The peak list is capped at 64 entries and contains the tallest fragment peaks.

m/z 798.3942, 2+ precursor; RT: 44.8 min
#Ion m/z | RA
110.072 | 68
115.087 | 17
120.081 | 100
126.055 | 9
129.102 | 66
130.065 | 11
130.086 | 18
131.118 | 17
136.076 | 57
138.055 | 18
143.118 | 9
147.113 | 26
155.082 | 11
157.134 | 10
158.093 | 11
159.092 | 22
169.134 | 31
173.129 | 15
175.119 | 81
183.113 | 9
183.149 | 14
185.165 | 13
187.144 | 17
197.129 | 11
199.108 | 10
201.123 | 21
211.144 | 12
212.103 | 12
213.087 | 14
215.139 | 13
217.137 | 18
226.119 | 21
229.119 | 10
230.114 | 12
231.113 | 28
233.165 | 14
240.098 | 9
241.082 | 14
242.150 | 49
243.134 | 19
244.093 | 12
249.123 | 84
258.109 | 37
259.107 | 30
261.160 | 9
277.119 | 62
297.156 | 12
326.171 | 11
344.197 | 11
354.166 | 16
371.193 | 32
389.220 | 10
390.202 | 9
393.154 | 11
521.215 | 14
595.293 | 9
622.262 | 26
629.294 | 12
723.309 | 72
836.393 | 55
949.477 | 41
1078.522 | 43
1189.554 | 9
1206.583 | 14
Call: EFLQELLTTQCDR
Match confidence: firm, 99%
Chemical formula: C68H110N18O24S | Bond coverage: 10 of 12 | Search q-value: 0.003 | Neutral mass: 1594.774 Da | Order not fixed by the main ion series: E1-F2, C11-D12
Assigned peaks: 120.081 -> immonium F | 158.093 -> y1-NH3 | 175.119 -> y1 | 187.144 -> internal LT-CO | 197.129 -> internal LT-H2O | 212.103 -> internal TQ-H2O | 215.139 -> internal LT | 230.114 -> internal TQ | 233.165 -> internal FL-CO | 240.098 -> internal QE-H2O | 242.150 -> internal LQ | 243.134 -> internal EL | 249.123 -> a2 | 258.109 -> internal QE | 259.107 -> b2-H2O | 261.160 -> internal FL | 277.119 -> b2 | 371.193 -> internal LQE | 389.220 -> internal FLQ | 390.202 -> b3 | 393.154 -> y3 | 521.215 -> y4 | 622.262 -> y5 | 629.294 -> b5-H2O | 723.309 -> y6 | 836.393 -> y7 | 949.477 -> y8 | 1078.522 -> y9 | 1189.554 -> y10-NH3 | 1206.583 -> y10

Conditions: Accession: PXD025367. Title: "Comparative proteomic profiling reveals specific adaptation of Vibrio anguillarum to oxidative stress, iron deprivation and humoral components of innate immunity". Conditions of this sample: organism: Vibrio anguillarum. The peptides come from proteins digested with trypsin. These are HCD spectra acquired on Q Exactive.